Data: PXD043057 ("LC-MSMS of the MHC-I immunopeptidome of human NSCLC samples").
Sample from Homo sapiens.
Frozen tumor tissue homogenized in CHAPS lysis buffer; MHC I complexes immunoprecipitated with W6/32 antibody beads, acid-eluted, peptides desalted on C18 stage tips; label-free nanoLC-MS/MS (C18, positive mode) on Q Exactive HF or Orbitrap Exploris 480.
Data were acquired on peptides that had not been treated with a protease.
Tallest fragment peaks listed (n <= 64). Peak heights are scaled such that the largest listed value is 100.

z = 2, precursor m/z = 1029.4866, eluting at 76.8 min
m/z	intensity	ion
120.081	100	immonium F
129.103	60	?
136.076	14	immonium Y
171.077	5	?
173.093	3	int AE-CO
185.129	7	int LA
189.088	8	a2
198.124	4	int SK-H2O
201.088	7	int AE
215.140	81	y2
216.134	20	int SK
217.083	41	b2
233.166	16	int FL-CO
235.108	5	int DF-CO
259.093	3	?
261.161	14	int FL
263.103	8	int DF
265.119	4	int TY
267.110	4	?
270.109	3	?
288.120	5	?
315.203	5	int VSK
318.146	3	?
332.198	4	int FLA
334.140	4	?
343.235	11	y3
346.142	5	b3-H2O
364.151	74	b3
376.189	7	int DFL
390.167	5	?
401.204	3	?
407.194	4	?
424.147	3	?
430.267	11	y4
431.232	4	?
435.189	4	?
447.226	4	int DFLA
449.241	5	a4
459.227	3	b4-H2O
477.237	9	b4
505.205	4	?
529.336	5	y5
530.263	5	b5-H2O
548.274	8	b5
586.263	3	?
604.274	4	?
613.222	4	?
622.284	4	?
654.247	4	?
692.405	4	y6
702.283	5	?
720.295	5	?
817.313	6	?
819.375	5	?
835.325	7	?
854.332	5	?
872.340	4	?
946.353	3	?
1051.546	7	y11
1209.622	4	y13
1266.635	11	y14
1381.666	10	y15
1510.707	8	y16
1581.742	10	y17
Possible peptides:
1. TDFLAEDGGTGGGSTYVSKPV (very high)
Error: -0.1 ppm
Explained intensity: 76%
Bond coverage: 13 of 20
Observed mass: 2056.959 Da
Order taken from the database: T1-D2, G9-T10, G11-T15, P20-V21